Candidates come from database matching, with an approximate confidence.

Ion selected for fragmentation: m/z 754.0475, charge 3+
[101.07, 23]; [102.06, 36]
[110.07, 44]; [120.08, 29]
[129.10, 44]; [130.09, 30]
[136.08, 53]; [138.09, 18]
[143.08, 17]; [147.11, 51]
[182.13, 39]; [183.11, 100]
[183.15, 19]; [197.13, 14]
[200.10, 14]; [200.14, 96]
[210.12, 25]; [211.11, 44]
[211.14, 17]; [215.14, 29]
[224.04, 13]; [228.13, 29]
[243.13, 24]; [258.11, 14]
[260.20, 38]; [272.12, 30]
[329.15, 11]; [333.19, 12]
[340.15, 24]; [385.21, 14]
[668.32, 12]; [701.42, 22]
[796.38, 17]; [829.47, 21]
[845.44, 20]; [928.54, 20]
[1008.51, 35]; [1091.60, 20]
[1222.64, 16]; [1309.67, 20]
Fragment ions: 147.11 y1; 260.20 y2; 701.42 y6; 829.47 y7; 928.54 y8; 1091.60 y9; 1222.64 y10; 1309.67 y11; 228.13 b2; 129.10 y1-H2O; 130.09 y1-NH3; 210.12 b2-H2O; 211.11 b2-NH3; 340.15 b3-NH3; 668.32 b6-H2O; 796.38 b8-H2O; 101.07 a1; 200.14 a2; 197.13 internal-LT-H2O; 200.10 internal-QA; 215.14 internal-LT; 243.13 internal-EL; 258.11 internal-QE; 329.15 internal-AQE; 102.06 immonium E; 110.07 immonium H; 136.08 immonium Y
Best hit: QVELTDAGHSMYVQAQEIIK (prob. 90%)
PTMs: none
Molecular formula: C98H158N26O33S
Bonds covered: 9 of 19
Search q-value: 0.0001
Precursor neutral mass: 2259.121 Da
Order taken from the database: Q1-V2, E3-H9, A15-I18

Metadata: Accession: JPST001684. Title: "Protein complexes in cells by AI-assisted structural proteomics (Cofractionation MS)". Source species: Bacillus subtilis subsp. subtilis str. 168. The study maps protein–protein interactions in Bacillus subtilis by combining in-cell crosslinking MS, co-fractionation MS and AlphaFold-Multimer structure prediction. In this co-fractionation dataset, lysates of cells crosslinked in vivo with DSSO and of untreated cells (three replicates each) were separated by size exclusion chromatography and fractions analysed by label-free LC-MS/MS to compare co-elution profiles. Recorded for this sample: strain: 168. Enzyme used for proteolysis: trypsin. Mass spectrometer used: Q Exactive.